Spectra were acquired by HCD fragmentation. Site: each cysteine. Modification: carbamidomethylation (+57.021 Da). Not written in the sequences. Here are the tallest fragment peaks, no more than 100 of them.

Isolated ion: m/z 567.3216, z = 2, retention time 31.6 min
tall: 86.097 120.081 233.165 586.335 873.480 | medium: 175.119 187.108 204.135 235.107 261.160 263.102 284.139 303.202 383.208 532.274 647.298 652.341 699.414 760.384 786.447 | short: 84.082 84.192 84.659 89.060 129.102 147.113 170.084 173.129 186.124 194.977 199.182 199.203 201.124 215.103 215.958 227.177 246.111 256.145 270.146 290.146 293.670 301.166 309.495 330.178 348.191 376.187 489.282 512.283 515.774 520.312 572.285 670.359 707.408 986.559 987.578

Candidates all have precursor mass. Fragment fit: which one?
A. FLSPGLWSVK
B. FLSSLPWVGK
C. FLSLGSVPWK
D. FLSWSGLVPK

Result: B, FLSSLPWVGK. Matched b and y ions by option: 6 for A, 12 for B, 6 for C and 6 for D.

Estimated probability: 99%
Peak annotations:
  120.081 immonium F
  233.165 a2
  86.097 immonium L/I
  873.480 y8
  586.335 y5
  261.160 b2
  303.202 y3
  284.139 internal PW
  204.135 y2
  383.208 internal PWV
  786.447 y7
  187.108 y2-NH3
  699.414 y6
  348.191 b3
  986.559 y9
  173.129 internal LS-CO
  147.113 y1
  489.282 y4
  84.082 immonium K-NH3
  256.145 internal PW-CO
  129.102 y1-H2O
  201.124 internal LS
  186.124 y2-H2O
  330.178 b3-H2O
  293.670 y5^2